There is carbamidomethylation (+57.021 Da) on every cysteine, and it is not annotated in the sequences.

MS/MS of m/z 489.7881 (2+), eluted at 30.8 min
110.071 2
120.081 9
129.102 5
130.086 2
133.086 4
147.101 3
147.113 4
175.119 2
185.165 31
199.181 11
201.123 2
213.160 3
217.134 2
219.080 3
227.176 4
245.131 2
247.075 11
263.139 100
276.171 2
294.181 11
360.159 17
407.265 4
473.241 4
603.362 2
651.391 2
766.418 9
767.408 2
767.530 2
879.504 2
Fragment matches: 147.113 -> y1, 294.181 -> y2, 407.265 -> y3, 651.391 -> y5, 766.418 -> y6, 879.504 -> y7, 213.160 -> b2, 129.102 -> y1-H2O, 130.086 -> y1-NH3, 276.171 -> y2-H2O, 185.165 -> a2, 360.159 -> int IDM, 473.241 -> int IDML, 120.081 -> imm(F)
Candidate peptides:
- VIDMLIFK (firm)
PTMs: none | Elemental formula: C47H79N9O11S | Monoisotopic mass: 977.5620 Da | Precursor neutral mass: 977.562 Da

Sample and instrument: The protease used was trypsin. The spectra were recorded on Q Exactive.